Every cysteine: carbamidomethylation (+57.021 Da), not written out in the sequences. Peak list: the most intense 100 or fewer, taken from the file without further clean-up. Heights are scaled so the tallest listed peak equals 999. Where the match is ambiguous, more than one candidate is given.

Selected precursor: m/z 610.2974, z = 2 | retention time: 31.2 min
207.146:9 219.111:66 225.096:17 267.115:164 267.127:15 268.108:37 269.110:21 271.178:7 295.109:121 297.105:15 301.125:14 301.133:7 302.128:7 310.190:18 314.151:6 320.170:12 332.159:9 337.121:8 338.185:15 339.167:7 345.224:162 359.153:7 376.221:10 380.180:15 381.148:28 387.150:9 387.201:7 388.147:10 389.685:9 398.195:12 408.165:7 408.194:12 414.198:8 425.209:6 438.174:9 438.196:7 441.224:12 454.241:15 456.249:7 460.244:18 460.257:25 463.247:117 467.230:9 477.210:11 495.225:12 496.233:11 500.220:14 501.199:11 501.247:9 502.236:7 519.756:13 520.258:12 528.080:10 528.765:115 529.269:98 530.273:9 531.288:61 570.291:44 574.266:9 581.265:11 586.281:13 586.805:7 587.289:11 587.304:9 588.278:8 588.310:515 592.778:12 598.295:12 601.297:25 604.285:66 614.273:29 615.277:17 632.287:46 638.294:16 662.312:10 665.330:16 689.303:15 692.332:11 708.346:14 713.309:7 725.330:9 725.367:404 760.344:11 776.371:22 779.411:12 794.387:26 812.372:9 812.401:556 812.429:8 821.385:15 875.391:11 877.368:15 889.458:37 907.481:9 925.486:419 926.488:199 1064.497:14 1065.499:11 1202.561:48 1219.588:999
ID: YMLSHGADGLR (confident)
PTMs: none
Calculated mass: 1218.5815 Da
Error: -1.1 ppm
Cleavages seen: 8 of 10
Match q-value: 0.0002
Source protein: Probable glycine dehydrogenase (decarboxylating) subunit 2 (gcvPB, Q9A354)
Protein positions: 368-378
Organism: Caulobacter vibrioides
Precursor neutral mass: 1218.580 Da
Specificity: one end was not made by the enzyme
Marked peaks: 1219.59 [precursor+]; 812.40 [y8+]; 588.31 [y6+]; 925.49 [y9+]; 725.37 [y7+]; 926.49 [y9+ isotope]; 267.12 [a2+]; 345.22 [y3+]; 295.11 [b2+]; 463.25 [y9++]; 528.77 [y10++]; 529.27 [y10++ isotope]; 531.29 [y5+]; 632.29 [b5+]; 614.27 [b5-H2O+]; 794.39 [y8-H2O+]; 601.30 [precursor-H2O++]; 460.26 [y4+]; 225.10 [internal-SH]; 615.28 [b5-H2O+ isotope]; 454.24 [y9-H2O++]; 338.19 [internal-LSH]; 689.30 [b6+]; 708.35 [y7-NH3+]; 519.76 [y10-H2O++]; 408.19 [b3+]; 320.17 [internal-LSH-H2O]; 520.26 [y10-H2O++ isotope]; 398.20 [y8-NH3++]; 495.23 [b4+]; 760.34 [b7+]; 477.21 [b4-H2O+]; 907.48 [y9-H2O+]; 467.23 [a4+]; 271.18 [y2-NH3+]

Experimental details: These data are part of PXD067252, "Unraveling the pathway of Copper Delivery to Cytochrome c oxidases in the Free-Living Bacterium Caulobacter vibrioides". The biological source of the sample is Caulobacter vibrioides NA1000. Conditions of this sample: strain: NA1000; material: whole cells. Protease for the digest: trypsin. The instrument was timsTOF Pro.